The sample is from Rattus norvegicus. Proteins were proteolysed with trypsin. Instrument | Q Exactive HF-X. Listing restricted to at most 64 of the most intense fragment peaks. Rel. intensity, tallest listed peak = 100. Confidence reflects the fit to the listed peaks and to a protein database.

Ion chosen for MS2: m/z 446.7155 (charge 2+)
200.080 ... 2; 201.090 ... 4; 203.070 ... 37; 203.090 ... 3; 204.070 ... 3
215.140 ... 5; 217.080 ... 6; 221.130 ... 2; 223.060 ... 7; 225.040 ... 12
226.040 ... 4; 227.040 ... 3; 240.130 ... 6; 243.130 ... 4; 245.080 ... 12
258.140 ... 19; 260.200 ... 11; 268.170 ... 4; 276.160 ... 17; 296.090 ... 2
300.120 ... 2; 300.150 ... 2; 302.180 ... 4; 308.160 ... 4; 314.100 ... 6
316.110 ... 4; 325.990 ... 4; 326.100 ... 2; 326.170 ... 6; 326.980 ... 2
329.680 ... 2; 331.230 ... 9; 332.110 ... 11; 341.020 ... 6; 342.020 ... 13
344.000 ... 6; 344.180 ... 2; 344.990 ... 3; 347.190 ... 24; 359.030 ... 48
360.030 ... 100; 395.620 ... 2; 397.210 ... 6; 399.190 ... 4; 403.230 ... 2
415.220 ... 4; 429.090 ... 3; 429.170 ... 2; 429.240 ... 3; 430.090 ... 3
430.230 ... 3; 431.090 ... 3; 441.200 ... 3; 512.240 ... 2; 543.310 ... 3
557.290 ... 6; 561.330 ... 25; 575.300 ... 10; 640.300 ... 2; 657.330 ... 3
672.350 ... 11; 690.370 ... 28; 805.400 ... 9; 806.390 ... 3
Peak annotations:
b(2)	203.07
y(2)-18	258.14
y(2)	276.16
b(3)-18	314.10
b(3)	332.11
y(3)	347.19
int(ELTA)	415.22
y(4)-18	430.23
y(5)-18	543.31
y(5)	561.33
y(6)-18	672.35
y(6)	690.37
y(7)	805.40
Candidate: SDELTAEK
Match confidence: 95%
Other possibilities: none found
Calculated mass: 891.4185 Da
Error: -2.3 ppm
Bonds covered: 5 of 7
Organism: Rattus norvegicus
Observed mass: 891.416 Da